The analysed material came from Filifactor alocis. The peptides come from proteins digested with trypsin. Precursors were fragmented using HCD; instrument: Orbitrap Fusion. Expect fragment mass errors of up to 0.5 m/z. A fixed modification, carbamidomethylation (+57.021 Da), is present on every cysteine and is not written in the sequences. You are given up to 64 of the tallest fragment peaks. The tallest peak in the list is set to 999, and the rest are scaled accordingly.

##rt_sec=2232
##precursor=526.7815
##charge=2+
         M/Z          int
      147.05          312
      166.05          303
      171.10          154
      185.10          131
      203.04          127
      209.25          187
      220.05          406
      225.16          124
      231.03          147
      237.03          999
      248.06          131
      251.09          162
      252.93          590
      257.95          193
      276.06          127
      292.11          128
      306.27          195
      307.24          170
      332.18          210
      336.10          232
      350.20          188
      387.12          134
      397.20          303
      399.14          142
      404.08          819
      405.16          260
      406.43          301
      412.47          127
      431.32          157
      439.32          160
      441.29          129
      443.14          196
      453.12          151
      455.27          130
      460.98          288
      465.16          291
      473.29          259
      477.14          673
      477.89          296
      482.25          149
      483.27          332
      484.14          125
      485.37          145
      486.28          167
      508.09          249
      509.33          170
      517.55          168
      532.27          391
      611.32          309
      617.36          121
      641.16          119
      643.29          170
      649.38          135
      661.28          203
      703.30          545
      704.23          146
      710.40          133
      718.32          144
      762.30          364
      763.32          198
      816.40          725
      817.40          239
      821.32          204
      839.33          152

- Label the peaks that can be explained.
  147.05 y1, 404.08 y3, 703.30 y6, 816.40 y7, 477.14 y8²⁺, 237.03 b2, 350.20 b3, 649.38 b6, 387.12 y3-NH3, 332.18 b3-H2O, 405.16 y3 isotope, 704.23 y6 isotope, 817.40 y7 isotope

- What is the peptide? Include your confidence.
  VHLGEIPCK, 99%

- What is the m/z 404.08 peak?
  Peak at m/z 404.08, assigned y3: the last 3 residues (PCK), charge 1+.

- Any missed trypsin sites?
  No missed cleavages.